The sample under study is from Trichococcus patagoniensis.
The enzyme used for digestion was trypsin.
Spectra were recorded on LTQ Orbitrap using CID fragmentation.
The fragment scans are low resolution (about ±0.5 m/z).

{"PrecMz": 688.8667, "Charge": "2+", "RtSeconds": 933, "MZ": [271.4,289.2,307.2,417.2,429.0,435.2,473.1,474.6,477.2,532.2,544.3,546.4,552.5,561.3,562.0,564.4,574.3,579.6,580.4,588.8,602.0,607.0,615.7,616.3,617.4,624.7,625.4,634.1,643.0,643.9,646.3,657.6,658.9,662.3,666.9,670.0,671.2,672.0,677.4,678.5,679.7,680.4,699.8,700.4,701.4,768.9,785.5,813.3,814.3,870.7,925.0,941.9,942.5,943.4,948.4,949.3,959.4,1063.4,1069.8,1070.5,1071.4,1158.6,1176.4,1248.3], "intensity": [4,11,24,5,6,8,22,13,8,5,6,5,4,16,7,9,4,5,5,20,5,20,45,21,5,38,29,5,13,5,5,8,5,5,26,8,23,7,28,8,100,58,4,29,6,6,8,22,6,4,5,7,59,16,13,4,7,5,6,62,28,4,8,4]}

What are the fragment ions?
307.2 y2+, 435.2 y3+, 564.4 y4+, 677.4 y5+, 948.4 y7+, 474.6 y7++, 1063.4 y8+, 532.2 y8++, 588.8 y9++, 700.4 b6+, 813.3 b7+, 942.5 b8+, 1070.5 b9+, 615.7 b10++, 289.2 y2-H2O+, 417.2 y3-H2O+, 546.4 y4-H2O+, 1158.6 y9-H2O+, 785.5 a7+, 679.7 p-H2O++, 678.5 y5+ isotope, 701.4 b6+ isotope, 814.3 b7+ isotope, 943.4 b8+ isotope, 949.3 y7+ isotope, 1071.4 b9+ isotope

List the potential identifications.
TVLDRDIEKC(+57.02)K
Match confidence: 0.99

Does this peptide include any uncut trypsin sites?
The count is 2, after R5 and K9.

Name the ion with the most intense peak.
Identity of m/z 679.7: p-H2O++ - the whole peptide after loss of water.